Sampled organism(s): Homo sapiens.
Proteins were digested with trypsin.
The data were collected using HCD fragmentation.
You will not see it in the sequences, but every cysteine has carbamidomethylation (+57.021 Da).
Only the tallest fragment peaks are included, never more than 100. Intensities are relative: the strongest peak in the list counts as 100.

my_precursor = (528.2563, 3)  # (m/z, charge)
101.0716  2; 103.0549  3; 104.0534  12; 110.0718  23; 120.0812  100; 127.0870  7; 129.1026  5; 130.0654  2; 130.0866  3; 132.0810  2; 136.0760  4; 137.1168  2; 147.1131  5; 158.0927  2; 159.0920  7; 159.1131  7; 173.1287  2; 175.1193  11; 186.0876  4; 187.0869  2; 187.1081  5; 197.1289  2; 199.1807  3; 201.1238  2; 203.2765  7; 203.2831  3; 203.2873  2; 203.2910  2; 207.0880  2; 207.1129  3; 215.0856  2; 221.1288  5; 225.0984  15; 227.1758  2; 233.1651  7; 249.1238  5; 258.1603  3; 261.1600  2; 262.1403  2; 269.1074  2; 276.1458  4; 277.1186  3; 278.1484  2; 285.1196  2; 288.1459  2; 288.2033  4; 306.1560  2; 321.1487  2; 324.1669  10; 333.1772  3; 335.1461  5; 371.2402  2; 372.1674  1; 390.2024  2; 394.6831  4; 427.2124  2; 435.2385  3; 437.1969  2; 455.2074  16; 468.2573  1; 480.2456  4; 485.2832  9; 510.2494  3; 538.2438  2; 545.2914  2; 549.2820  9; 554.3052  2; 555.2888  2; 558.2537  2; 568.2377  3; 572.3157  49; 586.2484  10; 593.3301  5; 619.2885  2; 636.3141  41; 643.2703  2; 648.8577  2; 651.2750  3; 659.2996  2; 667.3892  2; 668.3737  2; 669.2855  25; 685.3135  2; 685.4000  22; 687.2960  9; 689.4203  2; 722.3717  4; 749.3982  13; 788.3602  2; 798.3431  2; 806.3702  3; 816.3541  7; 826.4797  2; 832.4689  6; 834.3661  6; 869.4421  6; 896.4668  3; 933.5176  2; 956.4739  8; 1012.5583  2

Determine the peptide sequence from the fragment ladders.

The neutral mass of the precursor (m/z 528.2563, 3+) is 1581.747 Da.

y-ion series, C-terminus onward, starting at 19.018 (water plus a proton):
y1 175.1193: +156.1015 = R
y2 288.2033: +113.0840 = L/I
y3 435.2385: +147.0352 = M(+15.99)
y4 549.2820: +114.0435 = N
y5 636.3141: +87.0321 = S
y6 749.3982: +113.0841 = L/I
y7 896.4668: +147.0686 = F
The last y ion falls 686.29 short of MH+, which corresponds to a gap, not read here

b-ion series, N-terminus onward, starting at 1.007 (a proton):
b2 225.0984: +224.0911 = a gap (could be H + S, in either order)
b3 324.1669: +99.0685 = V
b4 455.2074: +131.0405 = M
b5 586.2484: +131.0410 = M
b6 687.2960: +101.0476 = T
b7 834.3661: +147.0701 = F

So far the sequence reads [224.0911 Da]VMMTFLSNM(+15.99)LR, with masses in place of the unread parts. L stands for leucine or isoleucine, which have the same mass.

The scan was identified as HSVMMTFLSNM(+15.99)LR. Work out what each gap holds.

224.0911: HS, 224.091 by calculation
Peptide mass: 1581.747 Da (calculated).

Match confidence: firm
Peak identities:
ion	m/z
immonium M	104.0534
immonium H	110.0718
immonium F	120.0812
y1-NH3	158.0927
internal SV-CO	159.1131
internal LS-CO	173.1287
y1	175.1193
internal SV	187.1081
internal LS	201.1238
b2-H2O	207.0880
internal TF-CO	221.1288
b2	225.0984
internal FL-CO	233.1651
internal TF	249.1238
internal FL	261.1600
y2	288.2033
b3-H2O	306.1560
b3	324.1669
b6-H2O 2+	335.1461
y3-CH4SO	371.2402
a4	427.2124
y3	435.2385
b4-H2O	437.1969
b4	455.2074
y4-CH4SO	485.2832
y4	549.2820
a5	558.2537
b5-H2O	568.2377
y5-CH4SO	572.3157
b5	586.2484
y5-NH3	619.2885
y5	636.3141
a6	659.2996
b6-H2O	669.2855
y6-CH4SO	685.4000
b6	687.2960
y6	749.3982
a7	806.3702
b7-H2O	816.3541
y7-CH4SO	832.4689
b7	834.3661
y7	896.4668
y8-CH4SO	933.5176